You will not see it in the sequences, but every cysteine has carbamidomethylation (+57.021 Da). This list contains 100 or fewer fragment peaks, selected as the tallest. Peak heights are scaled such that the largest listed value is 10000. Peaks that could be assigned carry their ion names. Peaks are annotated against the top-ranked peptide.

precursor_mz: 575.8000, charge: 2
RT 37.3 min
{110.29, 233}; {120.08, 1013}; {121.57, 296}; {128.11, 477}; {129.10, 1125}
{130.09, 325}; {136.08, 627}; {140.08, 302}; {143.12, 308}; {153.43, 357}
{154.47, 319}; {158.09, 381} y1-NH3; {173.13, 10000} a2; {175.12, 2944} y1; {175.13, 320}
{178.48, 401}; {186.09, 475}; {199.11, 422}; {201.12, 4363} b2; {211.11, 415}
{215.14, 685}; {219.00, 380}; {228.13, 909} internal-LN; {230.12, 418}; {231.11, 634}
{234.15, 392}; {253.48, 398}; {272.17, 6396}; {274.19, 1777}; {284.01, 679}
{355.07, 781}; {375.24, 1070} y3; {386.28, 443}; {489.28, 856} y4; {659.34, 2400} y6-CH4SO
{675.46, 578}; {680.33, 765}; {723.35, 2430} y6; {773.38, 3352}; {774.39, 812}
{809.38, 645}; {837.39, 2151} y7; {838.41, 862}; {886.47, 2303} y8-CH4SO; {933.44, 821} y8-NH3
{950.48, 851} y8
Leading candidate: SILNSM[Oxidation]NSLR
Reliability: 99%
PTMs: oxidation on M6
Molecular formula: C46H83N15O17S
Calculated monoisotopic mass: 1149.5812 Da
Error: +3.7 ppm
Bonds covered: 6 of 9
Organism: Homo sapiens
Precursor neutral mass: 1149.585 Da
Order not shown by the fragments: S1-I2, S5-M6, S8-L9

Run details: The sample material stems from Homo sapiens. Enzyme: trypsin. Fragmentation | HCD.